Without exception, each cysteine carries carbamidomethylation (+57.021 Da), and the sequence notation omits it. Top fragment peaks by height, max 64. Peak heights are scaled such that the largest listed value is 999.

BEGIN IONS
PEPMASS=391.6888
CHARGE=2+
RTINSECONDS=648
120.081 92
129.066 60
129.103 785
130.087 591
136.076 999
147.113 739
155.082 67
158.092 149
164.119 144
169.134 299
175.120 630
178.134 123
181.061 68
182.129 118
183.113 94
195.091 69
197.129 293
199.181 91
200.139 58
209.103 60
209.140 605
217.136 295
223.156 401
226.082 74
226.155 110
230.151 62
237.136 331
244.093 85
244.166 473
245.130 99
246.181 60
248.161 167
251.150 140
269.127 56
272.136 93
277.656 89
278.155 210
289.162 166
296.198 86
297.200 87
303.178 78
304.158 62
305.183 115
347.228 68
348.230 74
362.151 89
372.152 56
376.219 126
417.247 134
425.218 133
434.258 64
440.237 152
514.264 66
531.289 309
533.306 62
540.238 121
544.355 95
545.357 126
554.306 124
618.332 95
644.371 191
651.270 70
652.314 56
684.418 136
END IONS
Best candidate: QDYAGTK, 0.99
Elemental formula: C33H51N9O13 | Intensity explained: 32% | Bond coverage: 5 of 6 | Measured neutral mass: 781.363 Da
Peaks accounted for: y1-18 129.103; y1-17 130.087; immonium Y 136.076; y1 147.113; b2-18 226.082; y2-18 230.151; b2 244.093; y2 248.161; y3 305.183; y4 376.219

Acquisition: The sample was obtained from Moorella thermoacetica ATCC 39073. Sample details: strain: ATCC 39073. The proteins were cleaved with trypsin. Spectra from Orbitrap Fusion Lumos, fragmentation method HCD.